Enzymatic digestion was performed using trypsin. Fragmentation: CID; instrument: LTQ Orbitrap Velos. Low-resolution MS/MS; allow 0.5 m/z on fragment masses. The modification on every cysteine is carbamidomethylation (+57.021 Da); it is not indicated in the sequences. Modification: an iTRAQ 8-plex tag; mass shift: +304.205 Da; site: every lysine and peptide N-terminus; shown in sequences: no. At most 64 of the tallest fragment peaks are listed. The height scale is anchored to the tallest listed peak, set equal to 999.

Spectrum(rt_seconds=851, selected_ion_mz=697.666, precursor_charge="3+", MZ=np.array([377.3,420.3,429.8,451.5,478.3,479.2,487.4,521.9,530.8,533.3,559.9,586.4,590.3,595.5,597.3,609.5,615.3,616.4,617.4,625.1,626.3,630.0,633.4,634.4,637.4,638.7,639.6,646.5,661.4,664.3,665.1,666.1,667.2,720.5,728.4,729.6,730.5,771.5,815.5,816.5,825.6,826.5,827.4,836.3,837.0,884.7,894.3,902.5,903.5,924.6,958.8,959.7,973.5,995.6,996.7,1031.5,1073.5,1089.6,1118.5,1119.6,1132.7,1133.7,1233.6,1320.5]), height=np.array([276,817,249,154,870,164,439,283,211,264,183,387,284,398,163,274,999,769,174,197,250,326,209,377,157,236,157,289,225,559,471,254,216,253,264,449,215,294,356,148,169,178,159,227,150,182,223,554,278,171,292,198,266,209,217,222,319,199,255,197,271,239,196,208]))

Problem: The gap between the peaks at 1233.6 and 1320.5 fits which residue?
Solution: That is a gap of 86.9, so it matches serine (S) (residue mass 87.0).

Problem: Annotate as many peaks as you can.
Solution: {"y3": 377.3, "b1": 420.3, "b5++": 429.8, "y4": 478.3, "y4 13C": 479.2, "b6++": 487.4, "b7++": 530.8, "b2": 533.3, "y10++": 559.9, "b8-H2O++": 586.4, "b8++": 595.5, "y5": 615.3, "b9-H2O++": 630.0, "b3": 634.4, "y13-H2O++": 720.5, "y6": 728.4, "y13++": 729.6, "b4": 771.5, "y7": 815.5, "y7 13C": 816.5, "y8": 902.5, "y8 13C": 903.5, "b6": 973.5, "y9": 1031.5, "y10": 1118.5, "y10 13C": 1119.6, "y11": 1233.6, "y12": 1320.5}

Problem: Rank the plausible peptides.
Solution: DLTHSDSESSLHTSDR, secure, 99%

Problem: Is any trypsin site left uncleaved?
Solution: No missed cleavages.

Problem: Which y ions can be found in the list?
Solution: y3, y4, y5, y6, y7, y8, y9, y10, y11, y12 and y13.

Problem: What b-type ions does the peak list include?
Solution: b1, b2, b3, b4, b5, b6, b7 and b8.